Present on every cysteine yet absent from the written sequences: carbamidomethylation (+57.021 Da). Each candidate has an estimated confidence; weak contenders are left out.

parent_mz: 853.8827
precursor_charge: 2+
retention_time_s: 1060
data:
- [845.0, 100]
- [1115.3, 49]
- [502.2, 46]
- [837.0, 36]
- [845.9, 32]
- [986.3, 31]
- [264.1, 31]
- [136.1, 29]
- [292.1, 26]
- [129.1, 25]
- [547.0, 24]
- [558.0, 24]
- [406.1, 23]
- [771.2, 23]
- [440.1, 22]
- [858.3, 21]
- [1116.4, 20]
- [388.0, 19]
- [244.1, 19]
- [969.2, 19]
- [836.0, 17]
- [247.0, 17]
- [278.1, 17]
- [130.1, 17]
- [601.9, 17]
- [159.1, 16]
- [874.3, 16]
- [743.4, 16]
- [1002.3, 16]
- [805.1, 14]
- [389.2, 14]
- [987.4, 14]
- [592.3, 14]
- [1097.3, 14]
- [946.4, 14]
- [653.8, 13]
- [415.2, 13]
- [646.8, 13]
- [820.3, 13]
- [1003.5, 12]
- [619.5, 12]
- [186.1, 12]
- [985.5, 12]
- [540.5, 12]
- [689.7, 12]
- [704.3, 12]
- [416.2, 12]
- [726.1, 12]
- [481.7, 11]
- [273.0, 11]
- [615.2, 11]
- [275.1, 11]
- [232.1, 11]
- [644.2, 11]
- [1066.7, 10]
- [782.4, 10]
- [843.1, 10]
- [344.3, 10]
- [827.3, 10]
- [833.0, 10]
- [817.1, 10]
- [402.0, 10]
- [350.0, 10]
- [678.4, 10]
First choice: QYNWEQDQISHMK - 0.99
Modified residues: none
Chemical formula: C74H107N21O24S
Monoisotopic mass: 1705.7519 Da
Mass error: -0.6 ppm
Bonds covered: 10 of 12
Precursor neutral mass: 1705.751 Da
Interpreted peaks: {"prec-18^2+": 845.0, "y9": 1115.3, "y4": 502.2, "y8": 986.3, "a2": 264.1, "immonium Y": 136.1, "b2": 292.1, "y1-18": 129.1, "b3": 406.1, "y7": 858.3, "y9 13C": 1116.4, "b3-18": 388.0, "y2": 278.1, "immonium W": 159.1, "y6": 743.4, "y8 13C": 987.4, "b4": 592.3, "y3": 415.2, "y5": 615.2, "b2-17": 275.1}

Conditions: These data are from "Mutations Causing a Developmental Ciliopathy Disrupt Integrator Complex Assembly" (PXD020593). Organisms in this study: Drosophila melanogaster and Homo sapiens. Recorded for this sample: strain: S2. Enzyme: trypsin. The data come from Orbitrap Fusion. Fragment tolerance: 0.5 m/z.